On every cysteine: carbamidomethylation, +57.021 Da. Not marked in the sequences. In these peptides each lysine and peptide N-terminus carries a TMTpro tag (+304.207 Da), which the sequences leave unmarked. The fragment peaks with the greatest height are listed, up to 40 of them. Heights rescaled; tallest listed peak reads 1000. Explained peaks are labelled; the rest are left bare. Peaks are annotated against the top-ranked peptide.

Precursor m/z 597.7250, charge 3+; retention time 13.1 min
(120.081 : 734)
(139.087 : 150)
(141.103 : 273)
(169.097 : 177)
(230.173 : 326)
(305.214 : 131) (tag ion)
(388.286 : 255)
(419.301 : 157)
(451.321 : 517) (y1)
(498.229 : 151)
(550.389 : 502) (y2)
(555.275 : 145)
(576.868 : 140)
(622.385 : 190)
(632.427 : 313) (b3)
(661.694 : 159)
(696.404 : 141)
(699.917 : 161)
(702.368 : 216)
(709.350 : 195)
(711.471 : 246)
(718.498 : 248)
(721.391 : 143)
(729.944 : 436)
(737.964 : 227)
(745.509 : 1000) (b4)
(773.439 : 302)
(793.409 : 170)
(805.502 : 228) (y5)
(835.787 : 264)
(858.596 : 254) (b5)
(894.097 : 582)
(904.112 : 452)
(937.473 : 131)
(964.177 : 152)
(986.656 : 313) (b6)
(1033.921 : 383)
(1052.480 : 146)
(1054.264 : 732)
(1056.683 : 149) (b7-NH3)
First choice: ITLLLQSPAVK (confidence 99%)
Mods: only the fixed ones
Molecular formula: C71[13C]14H149N15[15N]4O21
Error: +0.3 ppm
Explained intensity: 29%
Bond coverage: 6 of 10
Protein: E3 ubiquitin-protein ligase HECW1 (HECW1, Q76N89)
Protein positions: 946-956
Neutral mass: 1790.153 Da
Residues the ladder does not order: I1-L3, S7-A9

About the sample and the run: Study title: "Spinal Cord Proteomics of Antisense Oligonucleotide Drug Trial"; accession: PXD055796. The sample originates from Homo sapiens. Conditions of this sample: run type: fraction series; material: spinal cord tissue; extract: high-pH reversed-phase peptide fraction; fraction: 58. Protein cleavage by trypsin. Setup: Orbitrap Astral, HCD.